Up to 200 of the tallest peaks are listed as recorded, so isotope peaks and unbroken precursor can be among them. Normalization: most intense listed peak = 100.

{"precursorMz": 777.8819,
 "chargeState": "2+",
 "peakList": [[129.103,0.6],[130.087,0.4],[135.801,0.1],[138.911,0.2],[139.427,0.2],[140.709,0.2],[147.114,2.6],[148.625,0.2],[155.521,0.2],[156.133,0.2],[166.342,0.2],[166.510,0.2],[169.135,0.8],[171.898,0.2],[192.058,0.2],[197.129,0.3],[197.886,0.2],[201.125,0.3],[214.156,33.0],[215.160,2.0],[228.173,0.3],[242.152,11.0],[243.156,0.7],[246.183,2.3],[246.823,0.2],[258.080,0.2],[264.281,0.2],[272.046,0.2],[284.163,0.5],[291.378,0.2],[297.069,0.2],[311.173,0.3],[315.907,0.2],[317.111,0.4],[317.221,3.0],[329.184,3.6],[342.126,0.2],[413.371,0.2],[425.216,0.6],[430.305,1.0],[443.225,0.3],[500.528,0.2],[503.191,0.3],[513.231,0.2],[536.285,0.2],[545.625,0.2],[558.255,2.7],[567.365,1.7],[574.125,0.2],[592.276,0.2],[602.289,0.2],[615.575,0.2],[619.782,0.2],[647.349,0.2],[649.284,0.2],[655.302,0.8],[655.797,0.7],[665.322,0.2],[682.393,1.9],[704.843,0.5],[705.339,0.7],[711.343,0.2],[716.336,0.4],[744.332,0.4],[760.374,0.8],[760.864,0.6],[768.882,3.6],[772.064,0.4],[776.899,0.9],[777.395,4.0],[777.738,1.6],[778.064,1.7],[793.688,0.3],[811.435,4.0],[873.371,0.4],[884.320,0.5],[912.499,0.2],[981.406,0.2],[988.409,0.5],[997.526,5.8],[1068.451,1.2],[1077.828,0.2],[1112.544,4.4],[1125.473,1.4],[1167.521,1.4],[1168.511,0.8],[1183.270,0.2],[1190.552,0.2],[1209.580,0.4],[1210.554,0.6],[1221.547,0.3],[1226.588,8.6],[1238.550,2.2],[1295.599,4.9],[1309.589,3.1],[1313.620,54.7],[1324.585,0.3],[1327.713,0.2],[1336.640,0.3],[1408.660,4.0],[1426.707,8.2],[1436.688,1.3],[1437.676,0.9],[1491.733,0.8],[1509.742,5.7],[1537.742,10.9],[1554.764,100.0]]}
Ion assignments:
y(1)-18 129.103
y(1)-17 130.087
y(1) 147.114
internal IS 201.125
a(2) 214.156
a(2) M+1 215.160
y(2)-18 228.173
b(2) 242.152
b(2) M+1 243.156
y(2) 246.183
b(3)-18 311.173
internal SND 317.111
y(3) 317.221
b(3) 329.184
b(4)-18 425.216
y(4) 430.305
b(4) 443.225
internal SNDW 503.191
b(5) 558.255
y(5) 567.365
b(10)^2 619.782
b(11)^2 655.302
b(11)^2 M+1 655.797
y(6) 682.393
y(12)-17^2 705.339
a(6) 716.336
b(6) 744.332
precursor-18^2 768.882
y(7) 811.435
b(8) 988.409
y(9) 1112.544
b(9) 1125.473
a(10) 1210.554
y(10) 1226.588
b(10) 1238.550
y(11)-18 1295.599
b(11) 1309.589
y(11) 1313.620
b(12) 1408.660
y(12) 1426.707
precursor 1554.764
Ranked matches:
  [Carbamidomethyl]-AISNDWEDHLAVK, 0.65

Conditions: The sample originates from Diplonema papillatum. Sample details: strain: ATCC 50162; material: cells; medium: ocean salt medium with 1% horse serum and 0.04% yeast extract; time: late exponential phase. Proteins were subjected to digestion with trypsin. MS/MS acquired on LTQ Orbitrap Elite. Peaks come from MaxQuant's processed lists, in which most multiply charged fragments are given as 1+.